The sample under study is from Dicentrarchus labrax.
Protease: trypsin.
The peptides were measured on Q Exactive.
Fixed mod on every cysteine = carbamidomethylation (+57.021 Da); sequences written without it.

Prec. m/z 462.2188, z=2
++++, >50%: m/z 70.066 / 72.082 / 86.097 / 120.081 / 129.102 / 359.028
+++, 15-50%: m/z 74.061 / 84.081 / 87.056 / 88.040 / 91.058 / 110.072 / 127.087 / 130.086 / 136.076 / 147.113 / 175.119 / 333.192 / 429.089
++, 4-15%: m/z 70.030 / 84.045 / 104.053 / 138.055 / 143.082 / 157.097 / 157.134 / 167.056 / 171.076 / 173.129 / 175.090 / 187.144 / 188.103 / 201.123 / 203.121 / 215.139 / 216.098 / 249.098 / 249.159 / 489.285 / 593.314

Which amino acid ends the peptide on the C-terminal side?
Lysine (K).

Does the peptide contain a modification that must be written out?
Yes, namely oxidation on M5.

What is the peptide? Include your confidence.
- NTDLM(+15.99)WK - 98%

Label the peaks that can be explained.
147.113 → y1
333.192 → y2
593.314 → y4
216.098 → b2
129.102 → y1-H2O
130.086 → y1-NH3
87.056 → a1
188.103 → a2
74.061 → imm(T)
84.081 → imm(K-NH3)
86.097 → imm(L/I)
88.040 → imm(D)
104.053 → imm(M)

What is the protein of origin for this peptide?
Dihydropteridine reductase (A0A8C4FEM5), residues 97 to 103.

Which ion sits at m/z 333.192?
That's y2 at m/z 333.192, in other words the last 2 residues (WK), charge 1+.

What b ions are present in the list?
b2.